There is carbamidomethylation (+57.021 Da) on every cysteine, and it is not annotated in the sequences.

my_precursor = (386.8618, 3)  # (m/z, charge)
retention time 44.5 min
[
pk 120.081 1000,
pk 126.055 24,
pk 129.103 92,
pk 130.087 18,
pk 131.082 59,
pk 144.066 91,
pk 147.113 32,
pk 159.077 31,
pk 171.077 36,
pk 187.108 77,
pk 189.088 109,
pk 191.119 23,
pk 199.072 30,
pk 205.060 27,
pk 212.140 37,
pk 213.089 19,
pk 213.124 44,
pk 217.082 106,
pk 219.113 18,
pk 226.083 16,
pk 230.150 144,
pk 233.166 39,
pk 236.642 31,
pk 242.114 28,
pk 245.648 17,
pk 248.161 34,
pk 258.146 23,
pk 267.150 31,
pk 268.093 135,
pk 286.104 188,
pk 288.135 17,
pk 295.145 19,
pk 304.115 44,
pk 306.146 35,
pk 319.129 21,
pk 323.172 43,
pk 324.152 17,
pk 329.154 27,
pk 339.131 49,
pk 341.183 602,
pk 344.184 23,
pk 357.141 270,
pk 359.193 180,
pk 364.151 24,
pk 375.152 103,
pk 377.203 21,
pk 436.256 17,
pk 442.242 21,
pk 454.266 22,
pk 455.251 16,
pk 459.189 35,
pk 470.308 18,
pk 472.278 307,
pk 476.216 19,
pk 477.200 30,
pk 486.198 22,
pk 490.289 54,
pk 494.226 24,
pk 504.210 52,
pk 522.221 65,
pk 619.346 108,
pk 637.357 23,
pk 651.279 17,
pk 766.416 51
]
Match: DTSAFFLETK (0.99)
Molecular formula: C53H79N11O18
Monoisotopic mass: 1157.5605 Da
Share of listed intensity explained: 68%
Bond coverage: 8 of 9
Source protein: Docking protein 2 (DOK2, O60496)
Protein's organism: Homo sapiens
Neutral mass: 1157.564 Da
Residues whose order the peaks leave open: D1-T2
Fragment annotation:
- immonium F, 120.081
- y4-18, 472.278
- b4-18, 357.141
- b3-18, 286.104
- y3-18, 359.193
- y2-18, 230.150
- a2, 189.088
- y5-18, 619.346
- b2, 217.082
- b4, 375.152
- y1-18, 129.103
- b5, 522.221
- internal SA-28, 131.082
- y4, 490.289
- b5-18, 504.210
- y6-18, 766.416
- b3, 304.115
- internal SAF, 306.146
- y2, 248.161
- y1, 147.113
- internal FF-28, 267.150
- y4-18^2, 236.642
- internal SA, 159.077
- b2-18, 199.072
- a5, 494.226
- internal AF-28, 191.119
- internal LET, 344.184
- y5, 637.357
- y3, 377.203
- internal FF, 295.145
- internal AF, 219.113
- y1-17, 130.087
- b6-18, 651.279
- y4^2, 245.648
- internal SAF-18, 288.135

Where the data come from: In terms of species, the sample is from Homo sapiens. Cleaved with trypsin. For these spectra the fragmentation method was HCD.